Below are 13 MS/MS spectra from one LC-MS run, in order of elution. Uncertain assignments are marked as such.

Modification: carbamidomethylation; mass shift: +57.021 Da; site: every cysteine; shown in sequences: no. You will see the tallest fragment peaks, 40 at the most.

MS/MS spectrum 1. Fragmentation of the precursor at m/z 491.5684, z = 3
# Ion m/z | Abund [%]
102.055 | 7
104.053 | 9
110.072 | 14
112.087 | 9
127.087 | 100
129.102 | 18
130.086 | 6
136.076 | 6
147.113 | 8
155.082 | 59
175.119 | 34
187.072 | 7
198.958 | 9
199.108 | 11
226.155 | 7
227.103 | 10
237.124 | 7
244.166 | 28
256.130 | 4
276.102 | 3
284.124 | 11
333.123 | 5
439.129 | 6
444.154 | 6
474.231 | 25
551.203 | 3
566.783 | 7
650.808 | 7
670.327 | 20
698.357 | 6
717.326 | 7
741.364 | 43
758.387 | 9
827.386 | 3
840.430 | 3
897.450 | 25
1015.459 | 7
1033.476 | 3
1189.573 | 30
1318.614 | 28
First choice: GPEGSMGVAGRP(+15.99)GER, probability 0.90
Intensity explained: 77%
Order not fixed by the main ion series: G1-P2, S5-V8, A9-R11, P12-E14
Peak identities:
imm. E: 102.055
imm. M: 104.053
imm. R-NH3: 112.087
a2: 127.087
b2: 155.082
y1: 175.119
int(EG): 187.072
int(PE-CO): 199.108
int(PE): 227.103
a3: 256.130
int(GSM): 276.102
b3: 284.124
int(GSMG): 333.123
y4: 474.231
y11 2+: 566.783
y13-H2O 2+: 650.808
y6-NH3: 670.327
y7-NH3: 741.364
y7: 758.387
y8-NH3: 840.430
y9-NH3: 897.450
y12: 1189.573
y13: 1318.614

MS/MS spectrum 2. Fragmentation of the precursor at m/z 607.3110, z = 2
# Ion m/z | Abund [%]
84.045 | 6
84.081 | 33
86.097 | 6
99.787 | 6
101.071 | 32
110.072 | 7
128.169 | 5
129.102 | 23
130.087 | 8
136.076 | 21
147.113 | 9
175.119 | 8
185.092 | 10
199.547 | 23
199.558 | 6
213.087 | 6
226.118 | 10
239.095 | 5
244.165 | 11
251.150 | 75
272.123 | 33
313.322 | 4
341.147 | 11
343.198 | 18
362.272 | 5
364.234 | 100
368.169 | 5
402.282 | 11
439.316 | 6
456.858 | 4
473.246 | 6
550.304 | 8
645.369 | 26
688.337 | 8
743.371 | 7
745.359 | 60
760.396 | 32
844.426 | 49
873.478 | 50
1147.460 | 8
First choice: DPQLDQDRVK, probability 0.99
Intensity explained: 35%
Order not fixed by the main ion series: D1-P2, Q6-D7, R8-V9
Peak identities:
imm. Q-NH3: 84.045
imm. K-NH3: 84.081
imm. L/I: 86.097
imm. Q: 101.071
y1-H2O: 129.102
y1-NH3: 130.087
y1: 147.113
a2: 185.092
b2: 213.087
b3: 341.147
y3: 402.282
y5: 645.369
y6-NH3: 743.371
y6: 760.396
y7: 873.478

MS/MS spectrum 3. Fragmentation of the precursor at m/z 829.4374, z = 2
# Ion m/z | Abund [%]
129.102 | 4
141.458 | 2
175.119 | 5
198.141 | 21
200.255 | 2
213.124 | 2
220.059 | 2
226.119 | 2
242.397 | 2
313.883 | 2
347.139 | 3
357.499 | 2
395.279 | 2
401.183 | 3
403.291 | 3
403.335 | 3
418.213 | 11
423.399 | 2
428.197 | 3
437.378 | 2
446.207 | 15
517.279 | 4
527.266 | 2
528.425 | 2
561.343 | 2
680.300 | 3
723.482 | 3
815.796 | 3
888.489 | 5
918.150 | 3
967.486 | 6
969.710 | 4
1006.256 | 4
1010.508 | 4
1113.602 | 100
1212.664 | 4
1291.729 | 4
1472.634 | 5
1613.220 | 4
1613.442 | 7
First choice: TGMGVVPQGAAQSAQKK, probability 0.90
Intensity explained: 58%
Order not fixed by the main ion series: T1-G4, P7-Q8, G9-Q12, S13-K17
Peak identities:
y1-H2O: 129.102
int(PQ): 226.119
b4: 347.139
a5: 418.213
b5-H2O: 428.197
b5: 446.207
b6-H2O: 527.266
y5: 561.343
y9: 888.489
y11: 1113.602
y12: 1212.664

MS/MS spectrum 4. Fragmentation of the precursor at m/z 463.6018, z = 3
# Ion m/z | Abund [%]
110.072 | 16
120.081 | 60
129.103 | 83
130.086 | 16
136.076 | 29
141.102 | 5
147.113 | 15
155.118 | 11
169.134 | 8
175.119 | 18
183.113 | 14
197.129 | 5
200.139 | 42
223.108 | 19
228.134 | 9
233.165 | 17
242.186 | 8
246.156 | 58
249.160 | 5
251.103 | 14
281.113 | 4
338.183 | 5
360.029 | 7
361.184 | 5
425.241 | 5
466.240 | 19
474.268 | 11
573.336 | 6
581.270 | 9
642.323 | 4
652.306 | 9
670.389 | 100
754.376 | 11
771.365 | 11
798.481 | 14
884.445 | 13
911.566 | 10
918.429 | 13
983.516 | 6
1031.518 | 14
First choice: NLSYLKPVLDAR, probability 0.99
Intensity explained: 50%
Order not fixed by the main ion series: N1-L2, S3-Y4
Peak identities:
imm. Y: 136.076
int(PV-CO): 169.134
y1: 175.119
int(PV): 197.129
a2: 200.139
int(SY-CO): 223.108
b2: 228.134
int(LK): 242.186
y2: 246.156
int(SY): 251.103
y3: 361.184
int(PVLD): 425.241
y4: 474.268
y5: 573.336
y6: 670.389
y7: 798.481
y8: 911.566

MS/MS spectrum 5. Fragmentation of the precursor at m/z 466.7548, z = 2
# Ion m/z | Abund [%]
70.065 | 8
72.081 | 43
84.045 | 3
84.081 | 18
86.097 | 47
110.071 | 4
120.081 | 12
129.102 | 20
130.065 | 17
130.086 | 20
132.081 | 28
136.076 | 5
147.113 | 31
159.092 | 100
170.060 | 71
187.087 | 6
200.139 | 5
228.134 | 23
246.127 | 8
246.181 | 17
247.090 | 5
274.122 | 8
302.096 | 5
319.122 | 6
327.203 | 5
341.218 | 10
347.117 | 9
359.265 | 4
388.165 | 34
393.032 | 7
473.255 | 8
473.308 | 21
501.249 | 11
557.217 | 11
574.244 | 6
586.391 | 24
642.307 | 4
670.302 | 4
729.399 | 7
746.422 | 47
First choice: WCINIVK, probability 0.99
Intensity explained: 75%
Order not fixed by the main ion series: none
Peak identities:
imm. V: 72.081
imm. K-NH3: 84.081
imm. L/I: 86.097
y1-H2O: 129.102
y1-NH3: 130.086
y1: 147.113
imm. W: 159.092
int(IN-CO): 200.139
int(IN): 228.134
int(CI-CO): 246.127
y2: 246.181
int(CI): 274.122
a2: 319.122
int(NIV): 327.203
int(INI): 341.218
b2: 347.117
y3: 359.265
int(CIN): 388.165
y4: 473.308
int(CINI): 501.249
b4-NH3: 557.217
b4: 574.244
y5: 586.391
b5-NH3: 670.302
y6-NH3: 729.399
y6: 746.422

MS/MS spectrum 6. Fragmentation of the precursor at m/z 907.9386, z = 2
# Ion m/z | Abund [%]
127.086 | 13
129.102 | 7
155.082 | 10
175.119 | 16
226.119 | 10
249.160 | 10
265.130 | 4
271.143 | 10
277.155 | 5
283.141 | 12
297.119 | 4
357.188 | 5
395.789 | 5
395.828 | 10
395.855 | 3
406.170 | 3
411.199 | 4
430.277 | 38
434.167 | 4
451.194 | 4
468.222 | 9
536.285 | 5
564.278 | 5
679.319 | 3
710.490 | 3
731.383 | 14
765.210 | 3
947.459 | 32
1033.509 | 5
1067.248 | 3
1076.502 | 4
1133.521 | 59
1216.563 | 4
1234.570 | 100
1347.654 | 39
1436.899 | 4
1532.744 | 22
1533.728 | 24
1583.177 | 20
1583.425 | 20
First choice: GPQGQITGESEWDAAIR, probability 0.99
Intensity explained: 72%
Order not fixed by the main ion series: G1-P2, G4-Q5, S10-E11, W12-D13, A14-I16
Peak identities:
a2: 127.086
b2: 155.082
y1: 175.119
int(PQ): 226.119
b3-H2O: 265.130
b3: 283.141
int(PQGQ): 411.199
y4: 430.277
b5-NH3: 451.194
b5: 468.222
b6-NH3: 564.278
y6: 731.383
y8: 947.459
y9: 1076.502
y10: 1133.521
y11-H2O: 1216.563
y11: 1234.570
y12: 1347.654
y14: 1532.744

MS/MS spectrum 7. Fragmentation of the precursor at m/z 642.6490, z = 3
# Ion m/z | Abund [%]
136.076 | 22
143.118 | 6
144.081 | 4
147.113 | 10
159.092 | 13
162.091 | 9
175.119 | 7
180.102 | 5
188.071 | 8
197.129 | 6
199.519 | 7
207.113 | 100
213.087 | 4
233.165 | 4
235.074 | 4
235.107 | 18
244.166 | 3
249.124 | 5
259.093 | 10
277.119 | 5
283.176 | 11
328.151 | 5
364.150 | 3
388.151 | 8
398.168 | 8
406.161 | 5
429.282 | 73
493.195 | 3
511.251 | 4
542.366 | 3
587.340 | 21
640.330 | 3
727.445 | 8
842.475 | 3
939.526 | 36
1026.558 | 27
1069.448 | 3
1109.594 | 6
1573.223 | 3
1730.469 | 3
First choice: SFEEFLM(+15.99)SPDANIPGKK, probability 0.99
Intensity explained: 73%
Order not fixed by the main ion series: S1-F2, F5-M7, A11-N12, P14-K16
Peak identities:
y1: 147.113
a2: 207.113
int(PD): 213.087
int(M(+15.99)S): 235.074
b2: 235.107
int(FE-CO): 249.124
int(EE): 259.093
int(FE): 277.119
int(PGK): 283.176
b3: 364.150
int(FEE-H2O): 388.151
int(PDAN): 398.168
int(FEE): 406.161
y4: 429.282
b4: 493.195
int(PDANI): 511.251
y5: 542.366
y7: 727.445
y8: 842.475
y9: 939.526
y10: 1026.558
y11-CH4SO: 1109.594

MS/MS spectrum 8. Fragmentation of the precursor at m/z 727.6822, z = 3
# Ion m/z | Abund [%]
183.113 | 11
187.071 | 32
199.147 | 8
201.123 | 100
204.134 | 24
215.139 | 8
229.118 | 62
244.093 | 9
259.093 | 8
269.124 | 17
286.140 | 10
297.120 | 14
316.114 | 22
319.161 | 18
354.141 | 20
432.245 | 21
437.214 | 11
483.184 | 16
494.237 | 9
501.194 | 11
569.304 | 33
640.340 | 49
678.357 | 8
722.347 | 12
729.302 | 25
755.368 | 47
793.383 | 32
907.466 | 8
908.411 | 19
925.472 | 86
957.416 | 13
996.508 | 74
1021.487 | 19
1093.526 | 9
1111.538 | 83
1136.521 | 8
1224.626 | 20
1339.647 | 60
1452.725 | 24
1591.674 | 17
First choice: VEGGAGEEIDLDAGLDAHLDGK, probability 0.99
Intensity explained: 79%
Order not fixed by the main ion series: V1-E2, G4-E8, G14-L15, G21-K22
Peak identities:
int(EG): 187.071
a2: 201.123
y2: 204.134
b2: 229.118
int(EGG): 244.093
int(EE): 259.093
b3: 286.140
int(GEE): 316.114
y3: 319.161
y4: 432.245
int(LDAH): 437.214
y5: 569.304
y6: 640.340
b8: 729.302
y7: 755.368
y9-H2O: 907.466
y9: 925.472
b10: 957.416
y10: 996.508
y11-H2O: 1093.526
y11: 1111.538
y12: 1224.626
y13: 1339.647
y14: 1452.725

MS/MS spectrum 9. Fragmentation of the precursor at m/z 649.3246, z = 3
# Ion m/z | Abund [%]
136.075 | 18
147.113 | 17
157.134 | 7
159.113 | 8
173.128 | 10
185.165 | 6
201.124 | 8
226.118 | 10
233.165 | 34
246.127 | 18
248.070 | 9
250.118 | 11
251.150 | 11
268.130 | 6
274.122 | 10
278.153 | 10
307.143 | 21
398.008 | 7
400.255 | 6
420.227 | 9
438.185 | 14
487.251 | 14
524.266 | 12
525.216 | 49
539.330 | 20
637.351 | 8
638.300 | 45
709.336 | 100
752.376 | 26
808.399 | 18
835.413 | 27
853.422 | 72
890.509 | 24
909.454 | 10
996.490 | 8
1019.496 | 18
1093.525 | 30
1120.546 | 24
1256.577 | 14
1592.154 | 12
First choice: CIIHLDTPSTVAISCMK, probability 0.99
Intensity explained: 67%
Order not fixed by the main ion series: C1-I2, I3-H4
Peak identities:
y1: 147.113
int(TV-CO): 173.128
int(TV): 201.124
a2: 246.127
int(SC): 248.070
int(IH): 251.150
b2: 274.122
y2: 278.153
y3: 438.185
b4: 524.266
y4: 525.216
b5: 637.351
y5: 638.300
y6: 709.336
b6: 752.376
y7: 808.399
b7-H2O: 835.413
b7: 853.422
y8: 909.454
y9: 996.490
b9-H2O: 1019.496
b10-H2O: 1120.546

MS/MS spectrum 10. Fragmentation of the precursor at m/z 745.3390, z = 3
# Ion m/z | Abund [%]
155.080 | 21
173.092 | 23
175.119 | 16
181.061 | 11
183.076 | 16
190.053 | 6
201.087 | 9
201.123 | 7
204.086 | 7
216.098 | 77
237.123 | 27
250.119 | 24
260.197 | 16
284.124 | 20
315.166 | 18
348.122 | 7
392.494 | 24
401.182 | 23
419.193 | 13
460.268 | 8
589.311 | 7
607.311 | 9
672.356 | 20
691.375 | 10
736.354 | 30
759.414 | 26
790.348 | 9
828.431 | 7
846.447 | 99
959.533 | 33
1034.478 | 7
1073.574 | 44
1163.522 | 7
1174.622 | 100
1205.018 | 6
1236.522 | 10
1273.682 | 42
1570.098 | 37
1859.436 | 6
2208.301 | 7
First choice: EATYQNFREDMIEAM(+15.99)ELK, probability 0.60 or something unlisted, probability 0.40
Peak identities:
a2: 173.092
b2-H2O: 183.076
b2: 201.087
y2: 260.197
b3-H2O: 284.124
y5-H2O: 589.311
y5: 607.311
y6-CH4SO: 672.356
y6: 736.354
b10-H2O: 1236.522
Probable co-eluting peptide: SQVTNLSGIEWVR/2 at m/z 744.90, with y1 175.119, b2 216.098, b3 315.166, y3 460.268, y6 759.414, y7 846.447, y8 959.533, y9 1073.574, y10 1174.622, y11 1273.682

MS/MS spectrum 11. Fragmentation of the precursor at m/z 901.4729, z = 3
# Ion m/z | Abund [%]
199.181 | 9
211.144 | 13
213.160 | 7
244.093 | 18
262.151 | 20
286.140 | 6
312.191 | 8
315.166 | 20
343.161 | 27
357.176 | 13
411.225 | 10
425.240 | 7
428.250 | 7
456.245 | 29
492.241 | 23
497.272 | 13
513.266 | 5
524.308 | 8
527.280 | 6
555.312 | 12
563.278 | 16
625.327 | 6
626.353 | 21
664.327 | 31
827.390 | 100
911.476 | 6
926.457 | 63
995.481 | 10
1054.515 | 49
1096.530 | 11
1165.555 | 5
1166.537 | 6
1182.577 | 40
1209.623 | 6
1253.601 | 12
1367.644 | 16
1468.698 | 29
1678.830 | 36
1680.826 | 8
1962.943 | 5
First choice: AGDVIVAIDGLPITNAQQVYTATESR, probability 0.99
Intensity explained: 88%
Order not fixed by the main ion series: A1-D3, I8-G10, P12-I13, T23-E24, S25-R26
Peak identities:
int(LP): 211.144
int(VI): 213.160
b3: 244.093
y2: 262.151
int(IDG): 286.140
int(PIT): 312.191
a4: 315.166
b4: 343.161
int(AIDG): 357.176
a5: 428.250
b5: 456.245
y4: 492.241
int(PITNA): 497.272
b6: 555.312
y5: 563.278
int(PITNAQ): 625.327
b7: 626.353
y6: 664.327
y7: 827.390
b10: 911.476
y8: 926.457
y9: 1054.515
y10-NH3: 1165.555
y10: 1182.577
y11: 1253.601
y12: 1367.644
y13: 1468.698
y15: 1678.830

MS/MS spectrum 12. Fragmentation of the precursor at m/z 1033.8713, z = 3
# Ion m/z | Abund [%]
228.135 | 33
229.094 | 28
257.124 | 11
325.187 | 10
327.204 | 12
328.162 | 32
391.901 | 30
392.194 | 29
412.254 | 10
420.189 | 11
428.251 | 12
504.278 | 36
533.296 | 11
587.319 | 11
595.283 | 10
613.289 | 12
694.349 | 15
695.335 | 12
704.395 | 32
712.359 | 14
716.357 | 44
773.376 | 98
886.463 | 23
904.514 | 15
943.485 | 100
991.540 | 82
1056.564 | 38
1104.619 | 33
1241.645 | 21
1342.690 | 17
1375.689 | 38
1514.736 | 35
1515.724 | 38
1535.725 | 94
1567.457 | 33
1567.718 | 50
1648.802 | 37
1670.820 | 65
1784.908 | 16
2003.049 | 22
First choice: NNVTTTVPGTALFLGVGDTGQLGLGPDVTER, probability 0.90
Intensity explained: 50%
Order not fixed by the main ion series: T4-L14, G15-V16, G17-D18, G20-Q21, P26-D27, V28-R31
Peak identities:
int(GLG): 228.135
b2: 229.094
int(GLGP): 325.187
int(LGVG): 327.204
b3: 328.162
int(QLGL): 412.254
y4: 504.278
int(PGTALF): 587.319
b6-H2O: 613.289
b7-H2O: 712.359
y6: 716.357
y7: 773.376
y8: 886.463
y9: 943.485
y10: 1056.564
y12: 1241.645
y13: 1342.690
y15: 1514.736
y17: 1670.820
Probable co-eluting peptide: GAGAYICGEETALIESLEGK/2 at m/z 1034.50, with b4 257.124, b5 420.189, y5 533.296, y13 1375.689, y14 1535.725, y15 1648.802

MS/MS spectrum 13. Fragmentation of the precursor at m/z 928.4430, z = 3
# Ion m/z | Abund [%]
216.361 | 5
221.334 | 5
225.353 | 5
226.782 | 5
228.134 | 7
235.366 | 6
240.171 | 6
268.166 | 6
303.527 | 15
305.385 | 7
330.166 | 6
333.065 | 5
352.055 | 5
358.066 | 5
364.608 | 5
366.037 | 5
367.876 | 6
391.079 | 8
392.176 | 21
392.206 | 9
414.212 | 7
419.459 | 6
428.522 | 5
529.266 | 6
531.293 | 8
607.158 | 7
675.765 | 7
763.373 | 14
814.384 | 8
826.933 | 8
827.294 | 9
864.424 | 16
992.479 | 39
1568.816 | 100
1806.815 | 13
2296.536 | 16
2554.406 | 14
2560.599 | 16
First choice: NSPGIIGEFM(+15.99)CTIQNIQTTMNIER, probability 0.60 or something unlisted, probability 0.40
Peak identities:
y4: 531.293
y6: 763.373
y7: 864.424
y8: 992.479

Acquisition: The sample was sourced from Schistosoma mansoni. The study maps the proteins of the esophagus and gut of adult Schistosoma mansoni to find vaccine candidates targeted by protective immunity. Dissected esophageal fragments and male heads were compared by shotgun proteomics with the posterior third of the male body, used as a reference proteome for relative quantification. The sample: material: esophageal fragment; time: adult, 45 days after mouse infection. Protease: trypsin.